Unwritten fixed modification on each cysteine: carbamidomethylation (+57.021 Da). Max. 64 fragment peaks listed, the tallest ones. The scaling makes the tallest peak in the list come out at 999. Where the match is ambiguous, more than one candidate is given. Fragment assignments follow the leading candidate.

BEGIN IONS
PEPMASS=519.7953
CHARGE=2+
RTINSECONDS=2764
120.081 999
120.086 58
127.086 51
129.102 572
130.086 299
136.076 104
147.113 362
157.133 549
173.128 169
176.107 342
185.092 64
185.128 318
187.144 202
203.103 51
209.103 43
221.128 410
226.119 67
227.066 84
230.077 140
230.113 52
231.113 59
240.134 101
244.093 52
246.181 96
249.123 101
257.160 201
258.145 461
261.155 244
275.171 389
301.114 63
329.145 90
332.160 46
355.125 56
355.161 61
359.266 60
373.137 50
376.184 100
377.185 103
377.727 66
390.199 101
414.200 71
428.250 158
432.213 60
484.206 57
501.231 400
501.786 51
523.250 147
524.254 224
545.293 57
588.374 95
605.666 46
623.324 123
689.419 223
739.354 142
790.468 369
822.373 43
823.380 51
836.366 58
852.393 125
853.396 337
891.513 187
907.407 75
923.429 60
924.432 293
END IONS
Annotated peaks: 147.113 [y1], 246.181 [y2], 359.266 [y3], 588.374 [y5], 689.419 [y6], 790.468 [y7], 891.513 [y8], 249.123 [b2], 129.102 [y1-H2O], 130.086 [y1-NH3], 231.113 [b2-H2O], 332.160 [b3-H2O], 221.128 [a2], 120.081 [Imm-F]
Peptide call: FTTTTQIVK
Posterior probability: 99%
Modifications: none
Monoisotopic mass: 1037.5757 Da
Bonds covered: 7 of 8
Taxon: Trichoplusia ni
Measured neutral mass: 1037.576 Da
Residues the ladder does not order: T5-Q6

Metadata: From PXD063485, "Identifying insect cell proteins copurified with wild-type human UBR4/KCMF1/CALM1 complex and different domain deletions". Species of origin: Trichoplusia ni. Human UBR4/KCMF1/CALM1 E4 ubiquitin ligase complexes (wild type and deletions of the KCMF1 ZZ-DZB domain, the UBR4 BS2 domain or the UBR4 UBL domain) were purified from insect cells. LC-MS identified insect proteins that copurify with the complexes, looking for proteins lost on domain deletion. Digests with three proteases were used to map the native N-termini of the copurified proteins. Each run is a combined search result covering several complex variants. Sample conditions: strain: High Five cells; material: purified recombinant human UBR4/KCMF1/CALM1 complex with copurified insect proteins; extract: HisTrap affinity and size-exclusion purification. The digest was prepared with trypsin. Spectra were acquired by HCD fragmentation; the instrument was Orbitrap Exploris 480.